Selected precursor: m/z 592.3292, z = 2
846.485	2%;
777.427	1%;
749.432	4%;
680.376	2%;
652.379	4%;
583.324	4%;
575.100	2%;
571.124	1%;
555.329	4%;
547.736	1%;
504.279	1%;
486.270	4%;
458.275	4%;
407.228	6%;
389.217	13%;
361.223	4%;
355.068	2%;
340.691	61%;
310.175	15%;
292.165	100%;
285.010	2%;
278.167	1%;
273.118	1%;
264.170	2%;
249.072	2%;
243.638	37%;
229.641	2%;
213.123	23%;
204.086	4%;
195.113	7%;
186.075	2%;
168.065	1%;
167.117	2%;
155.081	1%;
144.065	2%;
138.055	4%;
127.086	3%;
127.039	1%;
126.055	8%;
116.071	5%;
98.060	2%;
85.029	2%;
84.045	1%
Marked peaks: y1 +P at 116.071; y2 +P at 213.123; y3 +P at 310.175; y4 +P at 407.228; y5 +P at 504.279; b2 +PP at 195.113; b3 +P at 292.165; b4 +P at 389.217; b5 +P at 486.270; b6 +P at 583.324; b7 +P at 680.376; b8 +P at 777.427; y1-H2O at 98.060; a2 at 167.117; a3 at 264.170; a4 at 361.223; a5 at 458.275; a6 at 555.329; a7 at 652.379; a8 at 749.432
First choice: PPPPPPPPPPPP, probability 0.98
Elemental formula: C60H86N12O13
Intensity explained: 59%
Backbone bonds with an ion: 10 of 11
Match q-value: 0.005
Observed mass: 1182.644 Da
Order taken from the database: none

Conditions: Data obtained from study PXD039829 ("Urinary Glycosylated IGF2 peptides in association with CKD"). The specimen is from Homo sapiens. Urine from two healthy volunteers and eight chronic kidney disease patients was analysed by CE-MS/MS to identify naturally occurring O-linked glycopeptides, mainly from IGF2. The design is a small discovery set, with associations tested in a separate large urinary peptide database. Experimental condition: material: urine; method: CE-MS/MS, Orbitrap Velos, positive mode, HCD. No protease was added before measurement.